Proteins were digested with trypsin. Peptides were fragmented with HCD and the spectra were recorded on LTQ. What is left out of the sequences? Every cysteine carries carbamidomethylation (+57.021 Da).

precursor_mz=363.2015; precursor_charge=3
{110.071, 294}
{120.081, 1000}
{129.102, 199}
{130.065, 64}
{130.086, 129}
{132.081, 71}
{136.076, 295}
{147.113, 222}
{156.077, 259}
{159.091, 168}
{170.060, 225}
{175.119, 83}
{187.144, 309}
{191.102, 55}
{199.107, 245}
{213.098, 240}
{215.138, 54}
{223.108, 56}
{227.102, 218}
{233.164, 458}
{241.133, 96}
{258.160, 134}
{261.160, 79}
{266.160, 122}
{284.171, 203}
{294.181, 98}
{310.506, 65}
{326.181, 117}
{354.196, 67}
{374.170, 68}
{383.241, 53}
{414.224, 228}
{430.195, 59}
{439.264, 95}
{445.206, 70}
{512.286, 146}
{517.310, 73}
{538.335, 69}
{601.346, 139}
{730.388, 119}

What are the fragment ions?
147.11,y1 +K
284.17,y2 +H
383.24,y3 +V
601.35,y5 +FA
730.39,y6 +E
414.22,y7++ +P
261.16,b2 +LF
129.10,y1-H2O
130.09,y1-NH3
266.16,y2-H2O
233.16,a2
199.11,internal PE-CO
227.10,internal PE
374.17,internal FPE
445.21,internal PEFA
110.07,Imm-H
120.08,Imm-F

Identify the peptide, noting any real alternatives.
LFPEFAVHK [firm, 99%]

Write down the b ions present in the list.
b2.

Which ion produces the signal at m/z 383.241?
Peak at m/z 383.241, assigned y3: the last 3 residues (VHK), charge 1+.